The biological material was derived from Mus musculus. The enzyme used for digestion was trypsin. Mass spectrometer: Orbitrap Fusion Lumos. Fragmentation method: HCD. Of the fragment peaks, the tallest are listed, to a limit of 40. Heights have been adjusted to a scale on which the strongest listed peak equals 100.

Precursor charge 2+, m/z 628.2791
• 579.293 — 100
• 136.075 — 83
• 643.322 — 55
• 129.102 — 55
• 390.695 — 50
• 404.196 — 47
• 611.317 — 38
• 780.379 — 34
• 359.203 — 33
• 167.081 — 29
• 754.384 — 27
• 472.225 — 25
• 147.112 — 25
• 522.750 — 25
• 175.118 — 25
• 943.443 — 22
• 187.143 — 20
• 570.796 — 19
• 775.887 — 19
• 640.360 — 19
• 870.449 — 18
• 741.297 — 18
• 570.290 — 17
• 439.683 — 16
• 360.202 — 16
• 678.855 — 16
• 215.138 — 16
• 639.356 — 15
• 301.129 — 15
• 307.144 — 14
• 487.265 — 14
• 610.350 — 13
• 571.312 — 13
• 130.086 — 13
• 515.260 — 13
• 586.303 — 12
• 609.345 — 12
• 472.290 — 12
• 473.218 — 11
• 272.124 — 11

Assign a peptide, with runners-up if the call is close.
1) LTYHGLS[+79.9663]PC[+57.0215]K (probable, 90%)

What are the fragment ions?
precursor-H3PO4 2+ 579.29
imm. Y 136.08
y6-H3PO4 643.32
y1-H2O 129.10
y7-H3PO4 2+ 390.70
y3 404.20
y7-H3PO4 780.38
b7-H3PO4 754.38
y8-H3PO4 2+ 472.23
y1 147.11
y9-H3PO4 2+ 522.75
y8-H3PO4 943.44
a2 187.14
y6 741.30
y7 2+ 439.68
b2 215.14
internal-YH 301.13
y2 307.14
a4 487.27
y1-NH3 130.09
b4 515.26
y5-H3PO4 586.30
y4-H3PO4 473.22

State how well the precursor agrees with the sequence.
Error in ppm: -2.5 (calculated m/z 628.2807).